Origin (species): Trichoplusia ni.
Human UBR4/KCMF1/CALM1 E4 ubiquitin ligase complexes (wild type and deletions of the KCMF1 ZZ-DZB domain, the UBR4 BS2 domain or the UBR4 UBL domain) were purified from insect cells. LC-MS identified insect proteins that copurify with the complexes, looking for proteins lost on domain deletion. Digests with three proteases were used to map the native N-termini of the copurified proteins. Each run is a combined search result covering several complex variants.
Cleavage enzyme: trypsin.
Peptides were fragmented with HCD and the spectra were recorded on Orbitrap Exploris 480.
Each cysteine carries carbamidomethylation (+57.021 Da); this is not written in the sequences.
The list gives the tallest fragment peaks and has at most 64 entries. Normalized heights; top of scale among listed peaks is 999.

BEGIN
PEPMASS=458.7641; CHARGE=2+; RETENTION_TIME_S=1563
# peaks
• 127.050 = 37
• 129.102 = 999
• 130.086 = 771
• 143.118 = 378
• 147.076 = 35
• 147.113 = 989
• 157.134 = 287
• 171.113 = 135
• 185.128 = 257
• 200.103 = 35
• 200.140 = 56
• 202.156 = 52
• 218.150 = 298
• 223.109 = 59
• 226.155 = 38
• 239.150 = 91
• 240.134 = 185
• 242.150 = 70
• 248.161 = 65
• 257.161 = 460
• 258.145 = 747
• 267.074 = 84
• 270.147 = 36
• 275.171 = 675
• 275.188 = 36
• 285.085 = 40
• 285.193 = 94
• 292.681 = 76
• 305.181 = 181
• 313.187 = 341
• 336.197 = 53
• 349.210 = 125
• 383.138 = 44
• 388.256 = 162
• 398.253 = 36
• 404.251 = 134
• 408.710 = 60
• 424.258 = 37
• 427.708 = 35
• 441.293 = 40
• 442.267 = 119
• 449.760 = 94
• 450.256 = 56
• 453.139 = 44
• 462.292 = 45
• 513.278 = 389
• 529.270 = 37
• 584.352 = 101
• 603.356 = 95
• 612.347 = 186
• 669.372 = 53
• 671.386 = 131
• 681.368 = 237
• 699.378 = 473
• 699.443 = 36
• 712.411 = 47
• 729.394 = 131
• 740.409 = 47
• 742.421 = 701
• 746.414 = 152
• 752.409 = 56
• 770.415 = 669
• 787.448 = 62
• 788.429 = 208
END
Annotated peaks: 147.113 y1 +K, 218.150 y2 +A, 305.181 y3 +S, 404.251 y4 +V, 746.414 y7 +ARD, 171.113 b2 +GL, 242.150 b3 +A, 398.253 b4 +R, 513.278 b5 +D, 612.347 b6 +V, 699.378 b7 +S, 770.415 b8 +A, 129.102 y1-H2O, 130.086 y1-NH3, 200.140 y2-H2O, 729.394 y7-NH3, 681.368 b7-H2O, 752.409 b8-H2O, 143.118 a2, 584.352 a6, 671.386 a7, 742.421 a8, 449.760 prec-H2O++, 450.256 prec-NH3++, 157.134 int. LA-CO, 185.128 int. LA, 240.134 int. VSA-H2O, 258.145 int. VSA
Sequences that fit:
1) GLARDVSAK | firm, 99%
Mods: none | Molecular formula: C38H69N13O13 | Mass error: -0.1 ppm | Bonds covered: 7 of 8 | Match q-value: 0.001 | Observed mass: 915.514 Da | Peptide ends: one end was not made by the enzyme | Residues whose order the peaks leave open: G1-L2